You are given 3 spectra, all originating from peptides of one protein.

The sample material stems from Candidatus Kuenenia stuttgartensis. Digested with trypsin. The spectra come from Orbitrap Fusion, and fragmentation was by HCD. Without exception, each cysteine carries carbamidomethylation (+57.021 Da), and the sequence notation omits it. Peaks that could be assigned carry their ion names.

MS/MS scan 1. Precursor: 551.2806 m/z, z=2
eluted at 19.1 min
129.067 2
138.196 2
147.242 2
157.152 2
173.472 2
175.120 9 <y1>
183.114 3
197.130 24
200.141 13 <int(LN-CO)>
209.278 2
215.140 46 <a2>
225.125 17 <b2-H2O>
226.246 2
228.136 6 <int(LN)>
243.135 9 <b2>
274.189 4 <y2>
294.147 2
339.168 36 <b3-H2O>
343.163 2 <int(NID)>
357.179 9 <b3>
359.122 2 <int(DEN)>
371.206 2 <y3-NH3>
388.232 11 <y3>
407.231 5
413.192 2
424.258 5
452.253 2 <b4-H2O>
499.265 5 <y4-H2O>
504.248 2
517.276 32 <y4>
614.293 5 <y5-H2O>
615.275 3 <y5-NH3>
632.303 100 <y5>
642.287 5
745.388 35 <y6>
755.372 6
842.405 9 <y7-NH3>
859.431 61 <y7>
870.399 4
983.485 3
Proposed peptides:
1) ELNIDENVR - high

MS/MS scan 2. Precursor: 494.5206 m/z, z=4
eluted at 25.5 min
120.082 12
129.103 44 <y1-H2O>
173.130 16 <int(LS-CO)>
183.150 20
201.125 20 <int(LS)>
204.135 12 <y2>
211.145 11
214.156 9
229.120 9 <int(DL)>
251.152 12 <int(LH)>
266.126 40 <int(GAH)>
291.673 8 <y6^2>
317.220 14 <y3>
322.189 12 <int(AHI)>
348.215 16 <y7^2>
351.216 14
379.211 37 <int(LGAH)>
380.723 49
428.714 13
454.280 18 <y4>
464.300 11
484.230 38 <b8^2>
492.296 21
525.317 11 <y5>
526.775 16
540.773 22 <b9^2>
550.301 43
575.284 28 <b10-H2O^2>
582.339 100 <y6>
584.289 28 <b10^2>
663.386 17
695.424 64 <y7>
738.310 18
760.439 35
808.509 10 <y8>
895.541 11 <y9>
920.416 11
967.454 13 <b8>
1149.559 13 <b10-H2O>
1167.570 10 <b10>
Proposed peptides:
1) TKDLHEDQLSILGAHIGK - high

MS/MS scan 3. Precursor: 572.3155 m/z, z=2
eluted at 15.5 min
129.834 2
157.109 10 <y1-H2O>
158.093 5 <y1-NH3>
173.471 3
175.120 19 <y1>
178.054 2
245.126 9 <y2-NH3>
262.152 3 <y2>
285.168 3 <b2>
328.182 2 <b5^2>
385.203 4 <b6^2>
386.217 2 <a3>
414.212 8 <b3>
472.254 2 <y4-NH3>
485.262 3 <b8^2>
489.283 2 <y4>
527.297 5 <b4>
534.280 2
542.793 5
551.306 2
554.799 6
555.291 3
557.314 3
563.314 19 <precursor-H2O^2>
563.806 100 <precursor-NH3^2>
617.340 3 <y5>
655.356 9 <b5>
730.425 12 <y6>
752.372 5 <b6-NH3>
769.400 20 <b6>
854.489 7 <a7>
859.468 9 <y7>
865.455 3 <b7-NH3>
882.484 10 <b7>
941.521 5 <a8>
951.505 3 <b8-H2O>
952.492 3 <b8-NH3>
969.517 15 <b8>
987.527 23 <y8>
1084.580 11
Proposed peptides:
1) RQELQNISR - high

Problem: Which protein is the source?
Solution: Small ribosomal subunit protein uS13 (rpsM, Q1Q172, Kuenenia stuttgartiensis).

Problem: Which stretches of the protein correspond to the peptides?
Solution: ELNIDENVR (36-44), TKDLHEDQLSILGAHIGK (45-62), RQELQNISR (72-80).

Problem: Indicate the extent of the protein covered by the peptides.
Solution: Coverage by residue: 36 of 127 (28%).